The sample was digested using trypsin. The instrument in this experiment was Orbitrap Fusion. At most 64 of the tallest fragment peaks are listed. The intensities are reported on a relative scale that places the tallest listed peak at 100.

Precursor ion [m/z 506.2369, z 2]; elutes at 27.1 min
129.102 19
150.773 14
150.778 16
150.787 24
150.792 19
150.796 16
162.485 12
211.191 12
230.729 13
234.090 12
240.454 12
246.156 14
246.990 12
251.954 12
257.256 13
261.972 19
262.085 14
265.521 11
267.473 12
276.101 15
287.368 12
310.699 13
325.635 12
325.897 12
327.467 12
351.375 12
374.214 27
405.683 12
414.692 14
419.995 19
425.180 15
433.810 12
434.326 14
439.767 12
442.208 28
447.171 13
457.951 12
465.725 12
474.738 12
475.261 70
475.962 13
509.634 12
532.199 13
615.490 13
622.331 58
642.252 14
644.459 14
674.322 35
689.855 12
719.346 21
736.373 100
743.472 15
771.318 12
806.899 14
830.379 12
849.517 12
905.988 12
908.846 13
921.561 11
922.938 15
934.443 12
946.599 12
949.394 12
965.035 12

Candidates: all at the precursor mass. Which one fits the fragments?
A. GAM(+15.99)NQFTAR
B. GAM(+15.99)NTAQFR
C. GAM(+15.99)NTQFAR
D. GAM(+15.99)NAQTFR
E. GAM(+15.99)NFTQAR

Best fit: E
Number of matched b and y ions: 5 for A, 4 for B, 5 for C, 4 for D and 7 for E.

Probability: 0.99
Fragment matches: 246.156 is y2, 374.214 is y3, 475.261 is y4, 622.331 is y5, 736.373 is y6, 442.208 is y7^2, 276.101 is b3, 719.346 is y6-NH3